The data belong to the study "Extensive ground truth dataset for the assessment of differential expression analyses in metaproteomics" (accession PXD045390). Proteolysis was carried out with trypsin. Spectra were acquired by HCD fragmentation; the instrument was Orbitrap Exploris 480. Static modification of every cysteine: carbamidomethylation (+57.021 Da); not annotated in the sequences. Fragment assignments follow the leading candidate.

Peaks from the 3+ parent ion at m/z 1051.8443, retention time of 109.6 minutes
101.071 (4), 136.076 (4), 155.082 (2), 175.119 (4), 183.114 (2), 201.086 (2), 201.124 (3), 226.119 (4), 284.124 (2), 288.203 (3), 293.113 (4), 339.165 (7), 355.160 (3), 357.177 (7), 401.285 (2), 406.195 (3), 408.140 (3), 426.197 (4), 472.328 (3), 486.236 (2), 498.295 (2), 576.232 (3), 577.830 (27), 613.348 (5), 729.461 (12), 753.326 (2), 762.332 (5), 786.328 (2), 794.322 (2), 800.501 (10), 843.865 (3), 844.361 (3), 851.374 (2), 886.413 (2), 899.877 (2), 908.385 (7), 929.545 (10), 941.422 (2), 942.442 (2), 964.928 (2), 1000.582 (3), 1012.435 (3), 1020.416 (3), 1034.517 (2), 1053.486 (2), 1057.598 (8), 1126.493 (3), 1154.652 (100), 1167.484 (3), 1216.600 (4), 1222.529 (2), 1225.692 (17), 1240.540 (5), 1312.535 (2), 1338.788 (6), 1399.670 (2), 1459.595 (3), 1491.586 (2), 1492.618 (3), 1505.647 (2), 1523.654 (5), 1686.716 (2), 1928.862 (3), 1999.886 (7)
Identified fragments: 175.119 y1; 288.203 y2; 401.285 y3; 472.328 y4; 729.461 y7; 800.501 y8; 929.545 y9; 1000.582 y10; 1057.598 y11; 1154.652 y12; 577.830 y12++; 1225.692 y13; 613.348 y13++; 1338.788 y14; 357.177 b3; 1126.493 b11; 1240.540 b12; 1523.654 b15; 762.332 b15++; 1686.716 b16; 843.865 b16++; 908.385 b17++; 1928.862 b18; 964.928 b18++; 1999.886 b19; 339.165 b3-H2O; 486.236 b4-H2O; 1222.529 b12-H2O; 1505.647 b15-H2O; 753.326 b15-H2O++; 899.877 b17-NH3++; 201.124 a2; 155.082 PG internal; 201.086 AE internal; 226.119 APG internal; 284.124 PAD internal; 293.113 YE internal; 355.160 PGAE internal; 406.195 YEL internal; 408.140 DYE internal; 426.197 PGAEA internal; 576.232 PADYE internal; 101.071 imm. Q; 136.076 imm. Y; 844.361 b16++ isotope
Match: EVQFGGDAANHNPADYELAPGAEAGSLAIIR, confident
Modified residues: none
Formula: C137H209N39O47
Theoretical neutral mass: 3152.5163 Da
Precursor error: -1.7 ppm
Explained intensity: 88%
Precursor neutral mass: 3152.511 Da